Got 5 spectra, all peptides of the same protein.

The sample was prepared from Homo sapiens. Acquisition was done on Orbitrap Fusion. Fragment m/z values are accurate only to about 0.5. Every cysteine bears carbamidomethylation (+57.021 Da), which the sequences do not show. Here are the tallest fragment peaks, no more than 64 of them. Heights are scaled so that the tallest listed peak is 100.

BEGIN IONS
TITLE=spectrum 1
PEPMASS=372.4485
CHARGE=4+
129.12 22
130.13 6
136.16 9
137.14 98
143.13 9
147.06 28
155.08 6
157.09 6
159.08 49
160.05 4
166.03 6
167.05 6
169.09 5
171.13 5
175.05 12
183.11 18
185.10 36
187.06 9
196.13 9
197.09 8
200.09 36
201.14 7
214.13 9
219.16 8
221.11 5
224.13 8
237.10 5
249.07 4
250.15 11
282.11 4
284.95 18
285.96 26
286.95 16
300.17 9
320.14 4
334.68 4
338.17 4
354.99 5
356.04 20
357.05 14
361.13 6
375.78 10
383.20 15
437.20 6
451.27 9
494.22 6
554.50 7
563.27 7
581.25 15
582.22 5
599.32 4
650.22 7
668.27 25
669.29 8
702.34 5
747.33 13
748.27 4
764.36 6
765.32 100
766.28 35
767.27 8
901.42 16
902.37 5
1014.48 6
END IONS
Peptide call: SSVAQIK(+8.01)PSSGHDR(+10.01) (near certain)
Fragment assignments:
- 185.10: y1
- 300.17: y2
- 437.20: y3
- 219.16: y3^2
- 494.22: y4
- 581.25: y5
- 668.27: y6
- 334.68: y6^2
- 765.32: y7
- 383.20: y7^2
- 901.42: y8
- 451.27: y8^2
- 1014.48: y9
- 175.05: b2
- 282.11: y2-H2O
- 650.22: y6-H2O
- 747.33: y7-H2O
- 157.09: b2-H2O
- 147.06: a2
- 582.22: y5 M+1
- 669.29: y6 M+1
- 766.28: y7 M+1
- 902.37: y8 M+1

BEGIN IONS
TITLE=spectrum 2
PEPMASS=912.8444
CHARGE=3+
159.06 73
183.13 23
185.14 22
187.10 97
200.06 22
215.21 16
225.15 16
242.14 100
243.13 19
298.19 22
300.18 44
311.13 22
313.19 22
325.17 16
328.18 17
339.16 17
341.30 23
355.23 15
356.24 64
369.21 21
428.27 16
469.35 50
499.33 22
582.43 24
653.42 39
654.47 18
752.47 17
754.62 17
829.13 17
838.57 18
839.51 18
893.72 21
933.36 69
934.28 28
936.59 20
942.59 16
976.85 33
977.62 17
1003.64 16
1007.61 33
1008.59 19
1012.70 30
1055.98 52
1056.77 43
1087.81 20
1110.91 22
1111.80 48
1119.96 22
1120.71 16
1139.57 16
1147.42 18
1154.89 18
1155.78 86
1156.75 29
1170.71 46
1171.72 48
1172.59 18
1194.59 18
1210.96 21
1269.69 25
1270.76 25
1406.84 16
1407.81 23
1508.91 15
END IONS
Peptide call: SVLQAQSASPIFTHVYAALVAIINSK(+8.01) (near certain)
Fragment assignments:
- 242.14: y2
- 356.24: y3
- 469.35: y4
- 582.43: y5
- 653.42: y6
- 752.47: y7
- 936.59: y9
- 1007.61: y10
- 1170.71: y11
- 1269.69: y12
- 1406.84: y13
- 754.62: y14^2
- 933.36: y17^2
- 976.85: y18^2
- 1055.98: y20^2
- 1119.96: y21^2
- 187.10: b2
- 300.18: b3
- 428.27: b4
- 499.33: b5
- 225.15: y2-NH3
- 339.16: y3-NH3
- 159.06: a2
- 654.47: y6 M+1
- 1008.59: y10 M+1
- 1270.76: y12 M+1

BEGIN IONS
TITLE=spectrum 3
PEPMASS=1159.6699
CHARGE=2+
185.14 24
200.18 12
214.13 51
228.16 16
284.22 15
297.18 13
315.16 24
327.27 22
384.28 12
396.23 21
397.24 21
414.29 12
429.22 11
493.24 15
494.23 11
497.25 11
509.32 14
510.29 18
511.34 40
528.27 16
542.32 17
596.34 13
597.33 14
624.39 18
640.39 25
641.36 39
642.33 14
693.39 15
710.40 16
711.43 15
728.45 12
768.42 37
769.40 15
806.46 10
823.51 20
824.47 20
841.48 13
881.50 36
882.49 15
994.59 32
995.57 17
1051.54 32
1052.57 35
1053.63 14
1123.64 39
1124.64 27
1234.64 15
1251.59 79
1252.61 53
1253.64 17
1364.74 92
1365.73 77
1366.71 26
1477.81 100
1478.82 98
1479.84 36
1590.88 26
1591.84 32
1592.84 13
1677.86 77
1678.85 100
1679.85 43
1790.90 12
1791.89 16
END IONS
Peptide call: VNISNISIIIQELLQENIVR(+10.01) (near certain)
Fragment assignments:
- 185.14: y1
- 284.22: y2
- 511.34: y4
- 640.39: y5
- 768.42: y6
- 881.50: y7
- 994.59: y8
- 1123.64: y9
- 1251.59: y10
- 1364.74: y11
- 1477.81: y12
- 1590.88: y13
- 1677.86: y14
- 214.13: b2
- 327.27: b3
- 414.29: b4
- 528.27: b5
- 641.36: b6
- 728.45: b7
- 841.48: b8
- 1678.85: b15
- 493.24: y4-H2O
- 1234.64: y10-NH3
- 396.23: b4-H2O
- 510.29: b5-H2O
- 624.39: b6-NH3
- 710.40: b7-H2O
- 823.51: b8-H2O
- 824.47: b8-NH3
- 397.24: y3 or b4-NH3
- 1790.90: b16-NH3 or y15
- 642.33: b6 M+1
- 769.40: y6 M+1
- 882.49: y7 M+1
- 995.57: y8 M+1
- 1124.64: y9 M+1
- 1252.61: y10 M+1
- 1365.73: y11 M+1
- 1478.82: y12 M+1
- 1679.85: b15 M+1

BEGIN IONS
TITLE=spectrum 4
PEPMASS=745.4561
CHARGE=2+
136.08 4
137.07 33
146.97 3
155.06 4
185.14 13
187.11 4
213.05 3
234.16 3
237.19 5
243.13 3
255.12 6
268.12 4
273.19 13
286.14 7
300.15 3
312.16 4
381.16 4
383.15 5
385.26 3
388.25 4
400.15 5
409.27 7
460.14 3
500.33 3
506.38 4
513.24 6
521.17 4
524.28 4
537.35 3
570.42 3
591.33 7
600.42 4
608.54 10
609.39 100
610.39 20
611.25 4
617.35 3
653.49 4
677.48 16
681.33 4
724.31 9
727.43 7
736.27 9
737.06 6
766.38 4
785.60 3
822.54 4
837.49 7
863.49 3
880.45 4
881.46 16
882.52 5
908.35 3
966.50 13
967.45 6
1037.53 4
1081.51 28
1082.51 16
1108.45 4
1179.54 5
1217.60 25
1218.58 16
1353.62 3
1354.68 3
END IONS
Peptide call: K(+8.01)K(+8.01)K(+8.01)DELDPLLTR(+10.01) (near certain)
Fragment assignments:
- 185.14: y1
- 286.14: y2
- 609.39: y5
- 724.31: y6
- 837.49: y7
- 966.50: y8
- 1081.51: y9
- 1217.60: y10
- 677.48: y11^2
- 273.19: b2
- 137.07: b2^2
- 409.27: b3
- 524.28: b4
- 766.38: b6
- 881.46: b7
- 268.12: y2-H2O
- 591.33: y5-H2O
- 255.12: b2-H2O
- 506.38: b4-H2O
- 863.49: b7-H2O
- 736.27: prec-H2O^2
- 610.39: y5 M+1
- 882.52: b7 M+1
- 967.45: y8 M+1
- 1082.51: y9 M+1
- 1218.58: y10 M+1

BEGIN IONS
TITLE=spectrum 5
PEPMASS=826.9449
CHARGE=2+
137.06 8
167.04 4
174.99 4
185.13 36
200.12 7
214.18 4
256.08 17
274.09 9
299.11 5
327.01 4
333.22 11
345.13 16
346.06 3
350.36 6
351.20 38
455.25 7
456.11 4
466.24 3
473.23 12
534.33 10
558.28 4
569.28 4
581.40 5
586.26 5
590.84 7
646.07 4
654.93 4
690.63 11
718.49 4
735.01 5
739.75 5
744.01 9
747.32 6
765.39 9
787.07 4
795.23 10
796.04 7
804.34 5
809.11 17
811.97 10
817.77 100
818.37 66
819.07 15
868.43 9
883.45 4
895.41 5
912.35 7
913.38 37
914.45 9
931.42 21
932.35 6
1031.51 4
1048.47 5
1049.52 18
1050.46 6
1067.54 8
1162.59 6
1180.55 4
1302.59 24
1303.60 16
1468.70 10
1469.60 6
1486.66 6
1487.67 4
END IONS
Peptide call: SSVAQIK(+8.01)PSSGHDR(+10.01)R(+10.01) (near certain)
Fragment assignments:
- 185.13: y1
- 351.20: y2
- 466.24: y3
- 747.32: y6
- 931.42: y8
- 1067.54: y9
- 534.33: y9^2
- 1180.55: y10
- 590.84: y10^2
- 654.93: y11^2
- 690.63: y12^2
- 174.99: b2
- 274.09: b3
- 345.13: b4
- 473.23: b5
- 1302.59: b13
- 1468.70: b14
- 167.04: y1-H2O
- 333.22: y2-H2O
- 913.38: y8-H2O
- 1049.52: y9-H2O
- 1162.59: y10-H2O
- 256.08: b3-H2O
- 327.01: b4-H2O
- 455.25: b5-H2O
- 569.28: b6-NH3
- 558.28: a6
- 817.77: prec-H2O^2
- 914.45: y8-H2O M+1
- 932.35: y8 M+1
- 1303.60: b13 M+1
- 1469.60: b14 M+1

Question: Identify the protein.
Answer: Pre-mRNA-splicing factor CWC22 homolog (CWC22, Q9HCG8).

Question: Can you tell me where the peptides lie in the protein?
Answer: SSVAQIKPSSGHDR (3-16), SSVAQIKPSSGHDRR (3-17), KKKDELDPLLTR (117-128), VNISNISIIIQELLQENIVR (173-192), SVLQAQSASPIFTHVYAALVAIINSK (200-225).

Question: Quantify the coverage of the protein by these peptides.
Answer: The sequence coverage is 73 of 908 residues, equal to 8%.